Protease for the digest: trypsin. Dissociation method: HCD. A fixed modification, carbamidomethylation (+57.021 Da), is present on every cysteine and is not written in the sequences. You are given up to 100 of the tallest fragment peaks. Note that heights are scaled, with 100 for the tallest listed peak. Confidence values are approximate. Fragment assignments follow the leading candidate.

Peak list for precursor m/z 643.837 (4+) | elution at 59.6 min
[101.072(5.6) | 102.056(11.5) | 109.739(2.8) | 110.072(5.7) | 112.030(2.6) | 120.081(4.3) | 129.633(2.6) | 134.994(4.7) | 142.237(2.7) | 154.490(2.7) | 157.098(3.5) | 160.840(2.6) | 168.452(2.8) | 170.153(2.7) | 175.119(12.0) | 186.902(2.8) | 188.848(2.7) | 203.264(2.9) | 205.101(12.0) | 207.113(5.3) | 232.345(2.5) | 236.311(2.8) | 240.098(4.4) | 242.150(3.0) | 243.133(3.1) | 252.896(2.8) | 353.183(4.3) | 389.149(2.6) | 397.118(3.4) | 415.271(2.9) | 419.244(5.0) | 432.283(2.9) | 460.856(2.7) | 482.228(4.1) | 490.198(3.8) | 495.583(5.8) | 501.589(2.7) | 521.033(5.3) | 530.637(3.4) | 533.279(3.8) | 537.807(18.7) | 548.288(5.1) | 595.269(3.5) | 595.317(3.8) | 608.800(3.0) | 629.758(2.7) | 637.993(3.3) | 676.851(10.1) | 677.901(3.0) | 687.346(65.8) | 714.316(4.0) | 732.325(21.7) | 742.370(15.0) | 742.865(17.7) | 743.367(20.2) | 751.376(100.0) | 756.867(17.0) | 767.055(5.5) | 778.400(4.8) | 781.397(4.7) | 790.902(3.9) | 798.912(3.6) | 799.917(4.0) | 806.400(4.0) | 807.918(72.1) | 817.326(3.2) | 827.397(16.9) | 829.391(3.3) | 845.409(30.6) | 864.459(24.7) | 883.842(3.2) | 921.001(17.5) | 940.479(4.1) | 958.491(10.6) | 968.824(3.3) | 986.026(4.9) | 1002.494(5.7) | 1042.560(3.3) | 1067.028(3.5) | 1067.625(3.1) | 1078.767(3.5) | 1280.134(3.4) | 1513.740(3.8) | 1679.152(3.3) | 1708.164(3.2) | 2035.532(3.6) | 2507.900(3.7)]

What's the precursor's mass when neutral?
With 1.00728 as the proton mass, (m/z − 1.00728) × 4 = 2571.319 Da.

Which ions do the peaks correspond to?
m/z 101.072: imm. Q
m/z 102.056: imm. E
m/z 175.119: y1
m/z 205.101: a2
m/z 242.150: internal QI
m/z 243.133: internal IE
m/z 389.149: internal MEQ
m/z 419.244: y3
m/z 490.198: b4
m/z 548.288: y4
m/z 687.346: y11^2
m/z 714.316: b6-18
m/z 732.325: b6
m/z 742.370: y12-18^2
m/z 742.865: y12-17^2
m/z 743.367: y12-17^2 iso1
m/z 751.376: y12^2
m/z 798.912: y13-18^2
m/z 807.918: y13^2
m/z 827.397: b7-18
m/z 845.409: b7
m/z 864.459: y14^2
m/z 921.001: y15^2
m/z 940.479: b8-18
m/z 958.491: b8
m/z 1002.494: y8

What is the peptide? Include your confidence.
1) TMEQIELLLQSQRPEVEEMIR (99%)

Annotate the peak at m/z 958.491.
m/z 958.491 = b8; the first 8 residues (TMEQIELL), charge 1+.